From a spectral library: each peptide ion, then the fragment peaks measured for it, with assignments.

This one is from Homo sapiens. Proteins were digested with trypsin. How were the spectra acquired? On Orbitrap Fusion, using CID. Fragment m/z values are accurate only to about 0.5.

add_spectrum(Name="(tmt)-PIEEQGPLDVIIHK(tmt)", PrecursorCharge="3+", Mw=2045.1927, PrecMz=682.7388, peakList=[
    (230.23, 9),
    (257.21, 16, "y2²⁺"),
    (313.79, 14, "y3²⁺"),
    (326.11, 16),
    (370.32, 12, "y4²⁺"),
    (376.24, 55, "y1"),
    (377.24, 6, "y1 13C"),
    (383.12, 24),
    (419.86, 23, "y5²⁺"),
    (440.28, 13, "b2"),
    (482.19, 10),
    (490.73, 13, "b7²⁺"),
    (495.27, 6, "y2-H2O"),
    (496.16, 7),
    (498.20, 7),
    (511.39, 11),
    (513.31, 100, "y2"),
    (514.38, 11, "y2 13C"),
    (533.29, 8),
    (538.38, 7, "b8-H2O²⁺"),
    (547.43, 10, "b8²⁺"),
    (569.36, 17, "b3"),
    (582.39, 6, "y8²⁺"),
    (596.05, 11, "b9-H2O²⁺"),
    (604.87, 41, "b9²⁺"),
    (610.78, 6, "y9²⁺"),
    (626.41, 72, "y3"),
    (627.63, 13),
    (640.37, 6),
    (649.49, 7),
    (654.22, 17, "b10²⁺"),
    (654.88, 12),
    (659.53, 7),
    (661.32, 8),
    (666.12, 8, "y10-H2O²⁺"),
    (673.58, 7),
    (676.73, 12, "precursor-H2O³⁺"),
    (698.40, 21, "b4"),
    (710.79, 7, "b11²⁺"),
    (739.47, 43, "y4"),
    (740.69, 6),
    (826.42, 46, "b5"),
    (827.45, 13, "b5 13C"),
    (828.50, 5),
    (835.81, 10, "b13²⁺"),
    (836.50, 15),
    (838.41, 7),
    (865.32, 7),
    (866.51, 10, "b6-NH3"),
    (867.60, 10),
    (868.59, 8),
    (883.47, 40, "b6"),
    (884.44, 7, "b6 13C"),
    (909.15, 7),
    (944.82, 12),
    (945.96, 6),
    (953.60, 6, "y6"),
    (1093.59, 7, "b8"),
    (1208.65, 32, "b9"),
    (1209.60, 12, "b9 13C"),
    (1307.79, 17, "b10"),
    (1309.01, 7),
    (1420.83, 13, "b11"),
    (1533.91, 14, "b12")
])
Chance of being right: 0.99

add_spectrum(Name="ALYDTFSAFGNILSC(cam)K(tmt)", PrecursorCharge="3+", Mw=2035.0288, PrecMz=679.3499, peakList=[
    (312.25, 21, "y3²⁺"),
    (368.98, 27),
    (376.23, 40, "y1"),
    (425.00, 13),
    (473.27, 19),
    (510.87, 46, "y7²⁺"),
    (536.23, 41, "y2"),
    (561.75, 12),
    (564.15, 13, "b5"),
    (573.55, 27),
    (574.17, 16),
    (575.66, 22),
    (584.37, 100, "y8²⁺"),
    (585.21, 22),
    (608.09, 20),
    (610.35, 13),
    (611.81, 12),
    (618.44, 23),
    (619.61, 20),
    (623.18, 96, "y3"),
    (629.86, 12),
    (640.59, 12),
    (643.28, 15),
    (644.31, 15),
    (645.66, 15),
    (646.67, 29),
    (650.89, 56, "b12²⁺"),
    (657.04, 28),
    (658.45, 33),
    (663.41, 61, "y10²⁺"),
    (667.21, 24),
    (670.30, 15),
    (690.57, 13),
    (693.37, 19, "b6-H2O"),
    (704.25, 14),
    (707.37, 59, "b13²⁺"),
    (708.73, 12),
    (711.40, 17, "b6"),
    (722.22, 18),
    (724.55, 12),
    (727.98, 27),
    (736.11, 26),
    (736.97, 25),
    (737.87, 13),
    (739.21, 15),
    (742.18, 22),
    (745.30, 20),
    (750.95, 29, "b14²⁺"),
    (764.94, 16),
    (776.46, 19),
    (777.18, 18),
    (780.43, 18),
    (784.86, 19),
    (787.17, 18),
    (812.81, 14),
    (818.45, 12),
    (824.28, 21),
    (839.18, 20),
    (845.04, 13, "y13²⁺"),
    (869.49, 50, "b8"),
    (920.56, 13),
    (926.61, 22, "y14²⁺"),
    (1016.42, 41, "b9"),
    (1300.71, 27, "b12")
])
Chance of being right: 0.99

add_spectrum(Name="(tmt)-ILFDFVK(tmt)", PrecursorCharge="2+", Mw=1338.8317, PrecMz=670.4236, peakList=[
    (230.18, 35),
    (315.30, 16, "a1"),
    (343.22, 41, "b1"),
    (344.03, 10),
    (376.24, 53, "y1"),
    (377.25, 17, "y1 13C"),
    (434.65, 11),
    (456.37, 29, "b2"),
    (457.26, 11),
    (475.29, 10, "y2"),
    (476.07, 10),
    (490.39, 17),
    (499.19, 20, "y6²⁺"),
    (505.08, 8),
    (555.65, 48),
    (574.33, 12),
    (603.47, 14, "b3"),
    (604.44, 17, "y3-H2O"),
    (605.20, 7),
    (607.42, 9),
    (612.26, 21),
    (622.42, 100, "y3"),
    (623.38, 61),
    (624.71, 7),
    (651.60, 23),
    (652.67, 8),
    (655.57, 10),
    (658.44, 8),
    (659.52, 12),
    (661.82, 26),
    (664.18, 9),
    (676.34, 8),
    (701.53, 7),
    (704.39, 8),
    (718.53, 55, "b4"),
    (719.38, 72),
    (720.18, 9),
    (721.06, 9),
    (733.69, 7),
    (737.35, 18, "y4"),
    (738.21, 18),
    (739.37, 7),
    (741.26, 10),
    (754.48, 12),
    (758.72, 9),
    (783.94, 7),
    (789.38, 19),
    (843.08, 10),
    (847.07, 14),
    (865.51, 12, "b5"),
    (866.59, 12),
    (884.32, 15),
    (885.43, 50),
    (902.30, 12),
    (964.50, 9, "b6"),
    (965.45, 17),
    (997.54, 18, "y6"),
    (998.62, 69),
    (1111.65, 16),
    (1181.69, 7),
    (1182.74, 33),
    (1183.81, 49),
    (1184.92, 18),
    (1185.77, 14)
])
Chance of being right: 0.99

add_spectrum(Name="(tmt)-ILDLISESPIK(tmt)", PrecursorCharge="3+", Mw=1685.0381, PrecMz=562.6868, peakList=[
    (183.19, 2),
    (211.18, 2),
    (293.87, 21, "y3²⁺"),
    (304.02, 2),
    (337.34, 16, "y4²⁺"),
    (376.31, 20, "y1"),
    (392.83, 2),
    (399.31, 7, "b5²⁺"),
    (425.15, 2),
    (433.85, 3, "b6-H2O²⁺"),
    (436.44, 4),
    (442.82, 2, "b6²⁺"),
    (445.42, 3, "y6²⁺"),
    (489.34, 7, "y2"),
    (494.68, 2),
    (495.52, 2),
    (497.52, 2),
    (498.41, 28, "b7-H2O²⁺"),
    (505.57, 3),
    (507.34, 5, "b7²⁺"),
    (508.09, 2),
    (536.79, 11),
    (541.81, 4, "b8-H2O²⁺"),
    (542.54, 3),
    (543.84, 6),
    (544.82, 2),
    (546.35, 1),
    (550.10, 3),
    (551.05, 100, "b8²⁺"),
    (553.65, 2),
    (556.74, 39, "precursor-H2O³⁺"),
    (557.81, 3),
    (572.36, 2),
    (581.63, 2),
    (585.27, 3),
    (586.40, 64, "y3"),
    (587.52, 8, "y3 13C"),
    (588.65, 2),
    (590.18, 4),
    (590.80, 2),
    (598.22, 2),
    (599.24, 2),
    (621.96, 7),
    (622.81, 5),
    (624.41, 3),
    (655.71, 4),
    (673.43, 10, "y4"),
    (674.60, 2, "y4 13C"),
    (678.77, 2),
    (684.29, 4),
    (729.13, 14),
    (730.04, 4),
    (742.53, 3),
    (797.57, 12, "b5"),
    (798.46, 3, "b5 13C"),
    (815.06, 3),
    (866.45, 2),
    (872.13, 1),
    (884.55, 3, "b6"),
    (885.45, 2, "b6 13C"),
    (1013.51, 5, "b7"),
    (1014.62, 3, "b7 13C"),
    (1100.64, 15, "b8"),
    (1101.61, 5, "b8 13C")
])
Chance of being right: 0.99